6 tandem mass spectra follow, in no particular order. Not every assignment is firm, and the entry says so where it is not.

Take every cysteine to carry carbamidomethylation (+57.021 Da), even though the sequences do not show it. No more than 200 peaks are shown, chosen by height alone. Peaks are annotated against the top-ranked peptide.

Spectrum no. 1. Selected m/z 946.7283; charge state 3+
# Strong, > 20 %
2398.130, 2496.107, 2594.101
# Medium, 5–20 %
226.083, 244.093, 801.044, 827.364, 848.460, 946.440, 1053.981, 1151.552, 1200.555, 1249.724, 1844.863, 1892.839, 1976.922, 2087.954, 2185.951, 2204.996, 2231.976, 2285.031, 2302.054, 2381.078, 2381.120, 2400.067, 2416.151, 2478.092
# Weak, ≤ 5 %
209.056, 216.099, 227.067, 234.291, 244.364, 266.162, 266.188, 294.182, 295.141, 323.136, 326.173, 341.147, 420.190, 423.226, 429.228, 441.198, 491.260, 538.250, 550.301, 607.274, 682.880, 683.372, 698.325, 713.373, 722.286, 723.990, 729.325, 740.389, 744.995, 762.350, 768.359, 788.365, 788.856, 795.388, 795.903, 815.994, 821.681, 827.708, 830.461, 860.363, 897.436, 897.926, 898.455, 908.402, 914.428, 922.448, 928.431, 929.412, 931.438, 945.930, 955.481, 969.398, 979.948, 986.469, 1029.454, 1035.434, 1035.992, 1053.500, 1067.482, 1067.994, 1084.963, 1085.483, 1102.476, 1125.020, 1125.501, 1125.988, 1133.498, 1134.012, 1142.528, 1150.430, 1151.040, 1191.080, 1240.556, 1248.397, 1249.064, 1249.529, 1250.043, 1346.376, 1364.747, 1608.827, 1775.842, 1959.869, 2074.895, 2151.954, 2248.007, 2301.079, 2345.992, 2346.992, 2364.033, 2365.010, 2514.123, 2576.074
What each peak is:
m/z 266.16: y2
m/z 429.23: y3
m/z 713.37: y6
m/z 955.48: y8
m/z 1249.72: y10
m/z 1364.75: y11
m/z 682.88: y11++
m/z 740.39: y12++
m/z 1608.83: y13
m/z 1249.53: y20++
m/z 244.09: b2
m/z 341.15: b3
m/z 550.30: y9-H2O++
m/z 795.90: y13-H2O++
m/z 1959.87: y16-H3PO4
m/z 2074.90: y17-H3PO4
m/z 1102.48: y18-H3PO4++
m/z 2400.07: y20-H3PO4
m/z 1200.56: y20-H3PO4++
m/z 1249.06: y21-H3PO4++
m/z 226.08: b2-H2O
m/z 227.07: b2-NH3
m/z 323.14: b3-H2O
m/z 420.19: b4-H2O
m/z 216.10: a2
Proposed sequence: ENPPVEDS[Phospho]S[Phospho]DEDDK[Label:2H(4)]R[Label:13C(6)]NQGNLYDK[Label:2H(4)] (prob. 90%)
Bond coverage: 10 of 22
Residues whose order the peaks leave open: E1-N2, P4-D10, K14-R15, N16-Q17, G18-L20, D22-K23

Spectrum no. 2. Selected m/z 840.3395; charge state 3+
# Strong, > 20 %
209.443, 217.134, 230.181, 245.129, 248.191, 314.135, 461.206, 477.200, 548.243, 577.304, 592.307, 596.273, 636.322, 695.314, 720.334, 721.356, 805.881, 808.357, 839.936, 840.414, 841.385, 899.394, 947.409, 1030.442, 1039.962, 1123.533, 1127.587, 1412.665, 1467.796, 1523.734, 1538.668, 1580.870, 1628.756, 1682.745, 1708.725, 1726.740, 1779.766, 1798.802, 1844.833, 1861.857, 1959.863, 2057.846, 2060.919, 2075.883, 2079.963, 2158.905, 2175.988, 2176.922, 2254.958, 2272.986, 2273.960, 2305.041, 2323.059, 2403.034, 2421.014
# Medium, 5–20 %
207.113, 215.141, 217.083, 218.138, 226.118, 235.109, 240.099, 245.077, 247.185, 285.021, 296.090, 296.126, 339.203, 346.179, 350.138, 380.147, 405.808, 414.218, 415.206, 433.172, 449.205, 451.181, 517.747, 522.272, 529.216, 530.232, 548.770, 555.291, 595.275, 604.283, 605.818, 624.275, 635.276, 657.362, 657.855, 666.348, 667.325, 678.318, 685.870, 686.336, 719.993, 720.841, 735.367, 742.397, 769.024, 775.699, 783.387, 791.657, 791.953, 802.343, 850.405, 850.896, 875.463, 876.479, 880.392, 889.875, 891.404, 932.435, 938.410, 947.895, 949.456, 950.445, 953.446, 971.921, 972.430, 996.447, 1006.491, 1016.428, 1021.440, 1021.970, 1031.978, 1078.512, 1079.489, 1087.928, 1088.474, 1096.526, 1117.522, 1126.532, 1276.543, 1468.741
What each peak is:
m/z 248.19: y2
m/z 949.46: y8
m/z 1096.53: y9
m/z 548.77: y9++
m/z 245.13: b2
m/z 346.18: b3
m/z 461.21: b4
m/z 624.28: b5
m/z 695.31: b6
m/z 230.18: y2-H2O
m/z 932.44: y8-NH3
m/z 1078.51: y9-H2O
m/z 1079.49: y9-NH3
m/z 1127.59: y10-H3PO4
m/z 604.28: y10-H2O++
m/z 686.34: y12-H3PO4++
m/z 1538.67: y13-H3PO4
m/z 1726.74: y15-H3PO4
m/z 899.39: y16-H3PO4++
m/z 2075.88: y18-H3PO4
m/z 2176.92: y19-H3PO4
m/z 2273.96: y20-H3PO4
m/z 217.13: a2
m/z 596.27: a5
m/z 296.13: internal-PTD-H2O
m/z 314.14: internal-PTD
m/z 350.14: internal-DYA
m/z 380.15: internal-TDY
m/z 477.20: internal-PTDY
m/z 548.24: internal-PTDYA
m/z 635.28: internal-PTDYAS
m/z 218.14: a2 M+1
Proposed sequence: FPTDYASTS[Phospho]EDEFGSNR[Label:13C(6)]NS[Phospho]PK[Label:2H(4)] (prob. 65%); FPTDYAST[Phospho]SEDEFGSNR[Label:13C(6)]NS[Phospho]PK[Label:2H(4)] (prob. 10%); FPTDYAS[Phospho]TSEDEFGSNR[Label:13C(6)]NS[Phospho]PK[Label:2H(4)] (prob. 10%); FPTDYASTS[Phospho]EDEFGS[Phospho]NR[Label:13C(6)]NSPK[Label:2H(4)] (prob. 5%)
Localization is not certain.

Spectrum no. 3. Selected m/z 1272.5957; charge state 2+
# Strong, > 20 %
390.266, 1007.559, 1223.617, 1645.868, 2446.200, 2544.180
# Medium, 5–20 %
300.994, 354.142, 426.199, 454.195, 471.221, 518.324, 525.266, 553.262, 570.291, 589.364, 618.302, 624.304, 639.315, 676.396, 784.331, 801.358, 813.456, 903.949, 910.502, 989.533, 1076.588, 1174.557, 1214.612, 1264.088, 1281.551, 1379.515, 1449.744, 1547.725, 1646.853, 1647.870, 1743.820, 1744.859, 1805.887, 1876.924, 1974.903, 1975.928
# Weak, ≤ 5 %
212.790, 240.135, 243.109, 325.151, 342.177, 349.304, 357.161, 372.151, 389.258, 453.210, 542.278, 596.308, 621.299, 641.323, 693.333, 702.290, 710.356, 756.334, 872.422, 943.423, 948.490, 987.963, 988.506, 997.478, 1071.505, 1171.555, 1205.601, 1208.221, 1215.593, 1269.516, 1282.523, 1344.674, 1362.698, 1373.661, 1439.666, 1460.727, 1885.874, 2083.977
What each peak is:
m/z 390.27: y4
m/z 518.32: y6
m/z 589.36: y7
m/z 676.40: y8
m/z 813.46: y9
m/z 910.50: y10
m/z 1007.56: y11
m/z 1174.56: y12
m/z 1373.66: y14
m/z 1547.73: y16
m/z 1743.82: y18
m/z 872.42: y18++
m/z 1974.90: y20
m/z 987.96: y20++
m/z 471.22: b5
m/z 570.29: b6
m/z 641.32: b7
m/z 801.36: b8
m/z 997.48: b10
m/z 1171.56: b12
m/z 989.53: y11-H2O
m/z 1076.59: y12-H3PO4
m/z 1362.70: y15-H3PO4
m/z 1449.74: y16-H3PO4
m/z 1645.87: y18-H3PO4
m/z 1805.89: y19-H3PO4
m/z 1885.87: y19-H2O
m/z 943.42: y19-H2O++
m/z 1876.92: y20-H3PO4
m/z 988.51: y21-H3PO4++
m/z 453.21: b5-H2O
m/z 454.20: b5-NH3
m/z 553.26: b6-NH3
m/z 624.30: b7-NH3
m/z 784.33: b8-NH3
m/z 1439.67: b15-H3PO4
m/z 1223.62: parent-H3PO4++
m/z 1264.09: parent-NH3++
m/z 2544.18: parent
m/z 240.14: internal-APA
m/z 243.11: internal-GNA
m/z 342.18: internal-GNAV
m/z 357.16: internal-CPV
m/z 372.15: internal-EGNA
Proposed sequence: VEGNAVACPVSSAQS[Phospho]PPHSAGAPAAK[Label:2H(4)] (prob. 99%)
Bond coverage: 14 of 25
Residues whose order the peaks leave open: V1-A5, P9-V10, A13-Q14, G21-A22, P23-K26

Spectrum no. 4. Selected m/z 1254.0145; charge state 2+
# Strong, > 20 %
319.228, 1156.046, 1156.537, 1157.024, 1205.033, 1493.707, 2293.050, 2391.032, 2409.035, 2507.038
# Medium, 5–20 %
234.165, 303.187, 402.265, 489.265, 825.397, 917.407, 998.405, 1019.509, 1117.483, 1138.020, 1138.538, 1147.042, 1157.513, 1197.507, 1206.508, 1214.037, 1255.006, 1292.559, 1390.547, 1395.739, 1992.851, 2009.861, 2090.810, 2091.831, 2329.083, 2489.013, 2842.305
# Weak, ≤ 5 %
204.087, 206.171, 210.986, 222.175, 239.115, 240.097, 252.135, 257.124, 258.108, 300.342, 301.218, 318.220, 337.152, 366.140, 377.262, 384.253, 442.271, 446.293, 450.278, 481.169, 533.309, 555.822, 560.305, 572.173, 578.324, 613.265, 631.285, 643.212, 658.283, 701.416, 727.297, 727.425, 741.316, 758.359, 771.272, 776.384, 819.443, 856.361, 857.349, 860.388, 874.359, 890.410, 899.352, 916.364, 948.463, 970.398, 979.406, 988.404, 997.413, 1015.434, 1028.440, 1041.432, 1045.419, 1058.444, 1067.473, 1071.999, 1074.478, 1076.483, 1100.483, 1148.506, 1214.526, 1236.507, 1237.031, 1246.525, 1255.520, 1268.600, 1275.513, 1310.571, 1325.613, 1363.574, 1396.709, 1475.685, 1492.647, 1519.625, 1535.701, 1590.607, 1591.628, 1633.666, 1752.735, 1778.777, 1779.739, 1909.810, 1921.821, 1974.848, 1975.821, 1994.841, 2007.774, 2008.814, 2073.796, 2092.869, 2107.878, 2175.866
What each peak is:
m/z 222.18: y2
m/z 319.23: y3
m/z 631.29: y5
m/z 860.39: y7
m/z 917.41: y8
m/z 1117.48: y10
m/z 1519.63: y14
m/z 1633.67: y15
m/z 234.17: b2
m/z 658.28: b5
m/z 874.36: b7
m/z 988.40: b8
m/z 1045.42: b9
m/z 1275.51: b11
m/z 1390.55: b12
m/z 1590.61: b14
m/z 2007.77: b18
m/z 301.22: y3-H2O
m/z 402.27: y4-H3PO4
m/z 533.31: y5-H3PO4
m/z 613.27: y5-H2O
m/z 741.32: y6-H2O
m/z 819.44: y8-H3PO4
m/z 948.46: y9-H3PO4
m/z 1028.44: y9-H2O
m/z 1019.51: y10-H3PO4
m/z 1100.48: y10-NH3
m/z 1535.70: y15-H3PO4
m/z 916.36: y17-H2O++
m/z 2175.87: y20-H3PO4
m/z 303.19: b3-H3PO4
m/z 489.27: b4-H3PO4
m/z 560.31: b5-H3PO4
m/z 727.30: b6-H2O
m/z 776.38: b7-H3PO4
m/z 856.36: b7-H2O
m/z 890.41: b8-H3PO4
m/z 970.40: b8-H2O
m/z 1076.48: b10-H3PO4
m/z 1292.56: b12-H3PO4
m/z 1363.57: b13-H3PO4
m/z 1492.65: b14-H3PO4
m/z 1778.78: b17-H3PO4
m/z 1909.81: b18-H3PO4
m/z 2090.81: b19-H3PO4
m/z 206.17: a2
m/z 1205.03: parent-H3PO4++
m/z 240.10: internal-AEG-H2O
m/z 258.11: internal-AEG
m/z 2091.83: b19-H3PO4 M+1
Proposed sequence: R[Label:13C(6)]AS[Phospho]WASENGETDAEGTQMT[Phospho]PAK[Label:2H(4)] (prob. 99%)
Bond coverage: 13 of 21
Residues whose order the peaks leave open: R1-A2, S3-A5, S6-E7, E10-T11, A13-E14, T16-Q17, A21-K22

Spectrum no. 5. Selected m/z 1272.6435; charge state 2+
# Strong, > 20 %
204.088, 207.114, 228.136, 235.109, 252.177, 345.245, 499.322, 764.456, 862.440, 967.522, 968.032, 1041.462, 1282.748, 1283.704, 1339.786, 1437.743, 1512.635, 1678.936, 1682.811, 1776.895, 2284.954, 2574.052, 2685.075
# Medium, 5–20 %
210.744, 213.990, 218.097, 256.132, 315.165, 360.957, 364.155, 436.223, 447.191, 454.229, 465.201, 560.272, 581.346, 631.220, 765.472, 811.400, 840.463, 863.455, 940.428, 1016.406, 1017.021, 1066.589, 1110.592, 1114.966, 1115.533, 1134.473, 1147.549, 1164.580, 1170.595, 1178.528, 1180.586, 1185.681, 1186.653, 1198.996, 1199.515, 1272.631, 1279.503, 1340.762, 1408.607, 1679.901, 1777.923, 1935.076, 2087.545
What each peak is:
m/z 345.25: y3
m/z 499.32: y5
m/z 862.44: y8
m/z 1437.74: y14
m/z 1776.90: y17
m/z 228.14: b2
m/z 315.17: b3
m/z 1164.58: b12
m/z 764.46: y8-H3PO4
m/z 1185.68: y12-H3PO4
m/z 1282.75: y13-H3PO4
m/z 1339.79: y14-H3PO4
m/z 1678.94: y17-H3PO4
m/z 967.52: y20-H3PO4++
m/z 1066.59: y22-H3PO4++
m/z 1147.55: b12-NH3
m/z 256.13: internal-PAS
m/z 454.23: internal-PTPAS
Proposed sequence: NLSPTPASPNQGPPPQVPVS[Phospho]PGPPK[Label:2H(4)] (prob. 90%)
Bond coverage: 8 of 24
Residues whose order the peaks leave open: N1-L2, P4-S8, P9-Q11, P13-V17, P18-S20, P21-G22, P23-K25

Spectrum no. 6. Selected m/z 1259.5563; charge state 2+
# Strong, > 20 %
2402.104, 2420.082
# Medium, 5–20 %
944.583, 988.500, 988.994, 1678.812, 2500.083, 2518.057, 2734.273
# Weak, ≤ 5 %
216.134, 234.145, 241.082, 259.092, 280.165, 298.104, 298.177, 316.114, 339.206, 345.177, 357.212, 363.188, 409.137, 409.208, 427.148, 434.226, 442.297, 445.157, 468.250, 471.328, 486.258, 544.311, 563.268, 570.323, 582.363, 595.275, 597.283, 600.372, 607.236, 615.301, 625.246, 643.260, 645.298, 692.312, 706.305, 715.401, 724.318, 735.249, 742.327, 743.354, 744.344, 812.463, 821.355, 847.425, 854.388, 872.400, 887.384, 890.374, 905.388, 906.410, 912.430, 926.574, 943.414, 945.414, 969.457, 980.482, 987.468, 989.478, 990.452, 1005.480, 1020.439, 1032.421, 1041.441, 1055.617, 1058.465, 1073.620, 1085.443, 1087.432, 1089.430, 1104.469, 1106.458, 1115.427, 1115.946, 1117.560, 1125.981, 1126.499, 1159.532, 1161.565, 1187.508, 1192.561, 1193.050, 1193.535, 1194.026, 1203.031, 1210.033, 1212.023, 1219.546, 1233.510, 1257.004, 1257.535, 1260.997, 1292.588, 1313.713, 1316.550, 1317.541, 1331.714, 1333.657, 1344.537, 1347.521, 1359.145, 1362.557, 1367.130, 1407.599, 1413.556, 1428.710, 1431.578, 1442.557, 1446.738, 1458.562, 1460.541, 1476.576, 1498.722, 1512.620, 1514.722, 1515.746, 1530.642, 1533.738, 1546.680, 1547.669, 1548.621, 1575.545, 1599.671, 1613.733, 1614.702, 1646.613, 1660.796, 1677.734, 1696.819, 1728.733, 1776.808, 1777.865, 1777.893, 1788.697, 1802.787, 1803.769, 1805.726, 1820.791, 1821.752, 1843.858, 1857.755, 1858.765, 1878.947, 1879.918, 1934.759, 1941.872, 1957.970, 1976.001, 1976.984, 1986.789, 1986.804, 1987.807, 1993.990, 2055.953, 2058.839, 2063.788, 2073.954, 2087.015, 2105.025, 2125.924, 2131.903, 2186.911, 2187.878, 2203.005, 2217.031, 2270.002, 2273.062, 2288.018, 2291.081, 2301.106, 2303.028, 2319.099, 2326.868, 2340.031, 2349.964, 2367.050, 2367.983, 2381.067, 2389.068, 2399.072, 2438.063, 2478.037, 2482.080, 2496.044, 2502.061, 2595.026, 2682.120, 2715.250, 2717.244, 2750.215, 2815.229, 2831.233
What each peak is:
m/z 471.33: y4
m/z 600.37: y5
m/z 715.40: y6
m/z 944.58: y8
m/z 1073.62: y9
m/z 1331.71: y11
m/z 1446.74: y12
m/z 1613.73: y13
m/z 1776.81: y14
m/z 2073.95: y17
m/z 2203.01: y18
m/z 2389.07: y20
m/z 316.11: b3
m/z 445.16: b4
m/z 643.26: b6
m/z 742.33: b7
m/z 905.39: b8
m/z 2367.98: b20
m/z 582.36: y5-H2O
m/z 926.57: y8-H2O
m/z 1055.62: y9-H2O
m/z 1313.71: y11-H2O
m/z 1428.71: y12-H2O
m/z 1515.75: y13-H3PO4
m/z 1678.81: y14-H3PO4
m/z 1777.87: y15-H3PO4
m/z 1878.95: y16-H3PO4
m/z 1976.00: y17-H3PO4
m/z 2055.95: y17-H2O
m/z 988.50: y17-H3PO4++
m/z 2105.03: y18-H3PO4
m/z 1117.56: y19-H3PO4++
m/z 2291.08: y20-H3PO4
m/z 298.10: b3-H2O
m/z 427.15: b4-H2O
m/z 625.25: b6-H2O
m/z 724.32: b7-H2O
m/z 887.38: b8-H2O
m/z 1089.43: b10-H3PO4
m/z 1347.52: b12-H3PO4
m/z 1476.58: b13-H3PO4
m/z 1820.79: b16-H3PO4
m/z 2187.88: b19-H2O
m/z 2270.00: b20-H3PO4
m/z 2349.96: b20-H2O
m/z 280.17: internal-PTV-H2O
m/z 298.18: internal-PTV
m/z 988.99: y17-H3PO4++ M+1
Proposed sequence: EGEEPTVYS[Phospho]DEEEPK[Label:2H(4)]DESAR[Label:13C(6)]K[Label:2H(4)] (prob. 99%)
Bond coverage: 14 of 20
Residues whose order the peaks leave open: G2-E3, P5-T6, P14-K15, S18-R20

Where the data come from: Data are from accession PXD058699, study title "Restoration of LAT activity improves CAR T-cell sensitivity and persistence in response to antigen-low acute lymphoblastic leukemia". Sample origin: Homo sapiens. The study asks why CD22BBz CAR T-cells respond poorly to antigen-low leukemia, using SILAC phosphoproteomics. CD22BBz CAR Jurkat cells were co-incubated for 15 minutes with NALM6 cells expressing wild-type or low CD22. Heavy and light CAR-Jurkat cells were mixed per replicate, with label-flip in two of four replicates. The digestion used trypsin. Instrument = Q Exactive HF-X. Multiply charged fragments may be listed at their singly charged m/z, since the data were charge-deconvoluted.